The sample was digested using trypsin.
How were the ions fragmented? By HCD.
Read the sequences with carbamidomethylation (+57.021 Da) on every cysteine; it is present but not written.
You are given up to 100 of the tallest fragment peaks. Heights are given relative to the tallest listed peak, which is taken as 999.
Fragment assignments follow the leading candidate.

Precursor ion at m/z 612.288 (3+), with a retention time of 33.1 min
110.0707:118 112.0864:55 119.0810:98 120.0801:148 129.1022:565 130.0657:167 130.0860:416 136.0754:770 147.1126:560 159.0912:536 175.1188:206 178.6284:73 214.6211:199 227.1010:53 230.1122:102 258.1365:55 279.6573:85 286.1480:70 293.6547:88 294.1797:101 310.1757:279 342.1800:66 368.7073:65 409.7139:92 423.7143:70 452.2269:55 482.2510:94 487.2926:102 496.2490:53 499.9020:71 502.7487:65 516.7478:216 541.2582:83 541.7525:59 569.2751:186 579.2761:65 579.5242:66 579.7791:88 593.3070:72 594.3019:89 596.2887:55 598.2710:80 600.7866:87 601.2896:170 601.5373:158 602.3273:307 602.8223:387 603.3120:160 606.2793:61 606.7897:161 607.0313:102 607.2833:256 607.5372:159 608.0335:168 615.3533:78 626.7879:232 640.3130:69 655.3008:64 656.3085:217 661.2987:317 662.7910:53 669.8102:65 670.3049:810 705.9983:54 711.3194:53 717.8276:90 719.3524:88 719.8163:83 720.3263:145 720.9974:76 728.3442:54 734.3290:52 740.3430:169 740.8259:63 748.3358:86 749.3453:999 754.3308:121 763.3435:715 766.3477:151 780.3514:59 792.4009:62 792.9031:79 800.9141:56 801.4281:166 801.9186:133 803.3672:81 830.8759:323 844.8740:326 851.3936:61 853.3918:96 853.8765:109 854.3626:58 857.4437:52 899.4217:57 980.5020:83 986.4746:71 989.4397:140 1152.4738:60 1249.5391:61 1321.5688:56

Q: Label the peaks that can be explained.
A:
* 112.0864 = imm(R-NH3)
* 129.1022 = y1-H2O
* 130.0860 = y1-NH3
* 136.0754 = imm(Y)
* 147.1126 = y1
* 159.0912 = imm(W)
* 214.6211 = b3^2
* 258.1365 = b4^2
* 293.6547 = b5^2
* 310.1757 = y2
* 342.1800 = b6^2
* 423.7143 = b7^2
* 452.2269 = b8^2
* 496.2490 = y3
* 516.7478 = b9^2
* 569.2751 = b5-NH3
* 598.2710 = b10^2
* 606.2793 = parent-H2O^3
* 626.7879 = b11^2
* 640.3130 = y5
* 661.2987 = b12-H2O^2
* 670.3049 = b12^2
* 754.3308 = b13-H2O^2
* 763.3435 = b13^2
* 803.3672 = y6
* 830.8759 = y14-H2O^2
* 844.8740 = b14^2
* 989.4397 = y8
* 1249.5391 = y10
* 1321.5688 = b12-H2O

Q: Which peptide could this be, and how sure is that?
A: RRDSAPYGEYGSWYK - 0.99

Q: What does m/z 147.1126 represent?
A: The identity of the m/z 147.1126 peak is y1: the last residue (K), charge 1+.